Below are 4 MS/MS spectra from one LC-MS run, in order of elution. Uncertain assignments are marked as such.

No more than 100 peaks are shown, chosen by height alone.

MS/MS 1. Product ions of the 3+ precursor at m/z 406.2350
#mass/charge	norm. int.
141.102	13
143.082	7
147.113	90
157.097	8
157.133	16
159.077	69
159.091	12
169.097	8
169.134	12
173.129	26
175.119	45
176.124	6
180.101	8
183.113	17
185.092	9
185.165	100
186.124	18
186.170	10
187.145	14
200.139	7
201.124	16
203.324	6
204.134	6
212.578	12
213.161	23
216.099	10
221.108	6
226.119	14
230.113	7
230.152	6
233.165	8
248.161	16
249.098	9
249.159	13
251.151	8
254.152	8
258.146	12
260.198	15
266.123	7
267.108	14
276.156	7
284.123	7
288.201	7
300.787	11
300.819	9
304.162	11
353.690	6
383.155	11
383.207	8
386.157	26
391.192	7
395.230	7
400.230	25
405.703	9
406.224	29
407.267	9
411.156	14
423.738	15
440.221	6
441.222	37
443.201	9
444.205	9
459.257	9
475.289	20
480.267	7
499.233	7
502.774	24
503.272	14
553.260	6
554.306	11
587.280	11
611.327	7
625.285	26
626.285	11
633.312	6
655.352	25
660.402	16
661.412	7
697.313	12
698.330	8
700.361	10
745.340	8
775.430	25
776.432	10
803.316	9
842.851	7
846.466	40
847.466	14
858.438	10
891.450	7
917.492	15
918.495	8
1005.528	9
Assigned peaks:
y1 +K 147.113
y2 +I 260.198
y4 +TN 475.289
y5 +K[Carbamidomethyl] 660.402
y6 +D 775.430
y7 +A 846.466
y7²⁺ 423.738
y8 +A 917.492
y8²⁺ 459.257
y9²⁺ +S 502.774
b2 +VL 213.161
a2 185.165
parent-H2O³⁺ 400.230
int. SAA 230.113
a2 isotope 186.170
y9²⁺ isotope 503.272
y6 isotope 776.432
y7 isotope 847.466
y8 isotope 918.495
Putative peptide: VLSAADK[Carbamidomethyl]TNIK
Assignment confidence: 75%
Observed mass: 1215.683 Da

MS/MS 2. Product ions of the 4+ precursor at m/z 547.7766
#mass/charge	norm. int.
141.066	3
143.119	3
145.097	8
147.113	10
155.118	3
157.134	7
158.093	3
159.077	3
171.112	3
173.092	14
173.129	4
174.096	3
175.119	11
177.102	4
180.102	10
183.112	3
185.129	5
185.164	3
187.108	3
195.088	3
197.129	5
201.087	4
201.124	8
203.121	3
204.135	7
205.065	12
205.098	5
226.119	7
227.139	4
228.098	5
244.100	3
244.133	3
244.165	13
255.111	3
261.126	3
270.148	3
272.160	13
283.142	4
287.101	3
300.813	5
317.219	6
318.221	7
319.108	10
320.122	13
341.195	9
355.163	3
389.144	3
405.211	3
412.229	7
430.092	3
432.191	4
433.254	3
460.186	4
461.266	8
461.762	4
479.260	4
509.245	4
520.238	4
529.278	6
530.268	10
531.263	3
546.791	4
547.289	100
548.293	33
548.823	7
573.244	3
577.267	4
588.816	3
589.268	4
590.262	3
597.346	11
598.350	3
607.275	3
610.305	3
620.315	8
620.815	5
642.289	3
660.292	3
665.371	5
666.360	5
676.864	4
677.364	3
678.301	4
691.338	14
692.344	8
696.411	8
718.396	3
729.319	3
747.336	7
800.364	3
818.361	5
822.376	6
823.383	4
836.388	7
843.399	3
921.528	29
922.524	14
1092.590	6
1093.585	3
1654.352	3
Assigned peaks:
y1 +K 147.113
y2 +G 204.135
y3 +H 341.195
y4 +A 412.229
y5 +K[Carbamidomethyl] 597.346
y6 +V 696.411
y8 +PQ 921.528
y8²⁺ 461.266
y10 +GN 1092.590
y11²⁺ +M[Oxidation] 620.315
y12²⁺ +I 676.864
b2 +FG 205.098
b3 +D 320.122
b5 +LS 520.238
b6 +S 607.275
b7 +A 678.301
b9 +SA 836.388
y2-NH3 187.108
b6-H2O 589.268
b7-H2O 660.292
b8-H2O 747.336
b9-H2O 818.361
a2 177.102
int. SAI 272.160
int. M[Oxidation]GN 319.108
int. IM[Oxidation]GN 432.191
int. PQVK[Carbamidomethyl]AH 718.396
y5 isotope 598.350
y11²⁺ isotope 620.815
y12²⁺ isotope 677.364
y8 isotope 922.524
y10 isotope 1093.585
Putative peptide: FGDLSSASAIM[Oxidation]GNPQVK[Carbamidomethyl]AHGK
Assignment confidence: 90%
Formula: C93H150N28O31S
Error: +1.4 ppm
Intensity explained: 33%
Backbone bonds with an ion: 15 of 20
Observed mass: 2187.077 Da

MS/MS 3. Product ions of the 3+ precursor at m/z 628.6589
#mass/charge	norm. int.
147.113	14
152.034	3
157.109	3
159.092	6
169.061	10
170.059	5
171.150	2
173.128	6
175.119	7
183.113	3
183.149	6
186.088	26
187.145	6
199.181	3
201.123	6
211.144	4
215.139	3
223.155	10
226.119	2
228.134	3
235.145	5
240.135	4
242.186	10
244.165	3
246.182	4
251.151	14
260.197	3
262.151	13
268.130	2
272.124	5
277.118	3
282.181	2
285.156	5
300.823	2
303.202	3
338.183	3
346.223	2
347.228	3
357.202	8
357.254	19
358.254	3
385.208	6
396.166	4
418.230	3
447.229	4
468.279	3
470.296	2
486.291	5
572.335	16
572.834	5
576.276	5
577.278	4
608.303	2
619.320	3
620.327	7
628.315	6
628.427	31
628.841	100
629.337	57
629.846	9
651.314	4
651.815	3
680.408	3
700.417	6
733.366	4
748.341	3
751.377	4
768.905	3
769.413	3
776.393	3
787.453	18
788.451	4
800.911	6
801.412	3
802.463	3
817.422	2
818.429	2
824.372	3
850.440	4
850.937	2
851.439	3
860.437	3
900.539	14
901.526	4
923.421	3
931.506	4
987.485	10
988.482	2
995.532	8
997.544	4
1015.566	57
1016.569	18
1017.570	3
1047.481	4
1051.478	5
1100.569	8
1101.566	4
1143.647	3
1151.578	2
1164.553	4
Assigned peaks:
y1 +K 147.113
y2 +V 246.182
y3 +T 347.228
y7 802.463
y8 +E 931.506
b2 +HL 251.151
b5 +LED 608.303
b7 +SE 824.372
y13-H2O²⁺ 751.377
b3-H2O 346.223
b15-NH3²⁺ 860.437
a2 223.155
Putative peptide: HLLEDSEKEDLNITVK as its M+1 isotope
Assignment confidence: 80%
Observed mass: 1882.955 Da (M+1 peak)

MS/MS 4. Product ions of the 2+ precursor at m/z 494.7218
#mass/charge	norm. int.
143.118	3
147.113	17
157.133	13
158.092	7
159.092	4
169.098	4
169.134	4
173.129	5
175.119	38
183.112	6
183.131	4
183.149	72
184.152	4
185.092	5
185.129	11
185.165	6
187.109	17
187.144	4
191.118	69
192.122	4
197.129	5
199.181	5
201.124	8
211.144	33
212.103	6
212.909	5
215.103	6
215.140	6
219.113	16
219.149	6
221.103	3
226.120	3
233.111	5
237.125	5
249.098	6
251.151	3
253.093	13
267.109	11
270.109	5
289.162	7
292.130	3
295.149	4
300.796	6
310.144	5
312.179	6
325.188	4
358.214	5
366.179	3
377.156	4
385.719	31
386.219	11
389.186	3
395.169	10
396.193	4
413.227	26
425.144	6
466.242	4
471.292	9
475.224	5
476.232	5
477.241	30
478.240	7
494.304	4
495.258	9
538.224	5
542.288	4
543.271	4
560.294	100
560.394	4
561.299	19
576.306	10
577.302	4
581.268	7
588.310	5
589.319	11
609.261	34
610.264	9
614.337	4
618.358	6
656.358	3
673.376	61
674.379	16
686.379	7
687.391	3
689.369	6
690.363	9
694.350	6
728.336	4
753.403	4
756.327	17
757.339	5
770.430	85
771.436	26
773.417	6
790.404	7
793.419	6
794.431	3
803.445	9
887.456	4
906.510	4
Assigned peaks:
y2 +VD 233.111
b2 +DH 253.093
b4 +GD 425.144
b5 +L 538.224
b6 +A 609.261
b7 +F 756.327
y2-H2O 215.103
a6 581.268
a7 728.336
b6 isotope 610.264
Putative peptide: DHGDLAFVD
Assignment confidence: 55%
Observed mass: 987.429 Da

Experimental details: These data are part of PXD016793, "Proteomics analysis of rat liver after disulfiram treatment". The sample was obtained from Rattus norvegicus. Conditions of this sample: strain: Sprague-Dawley; material: liver; treatment: none (standard diet alone); dose: 0 mg/kg body weight; medium: standard diet; time: 12 weeks. Digested with trypsin. Recorded with HCD fragmentation (instrument: Q Exactive).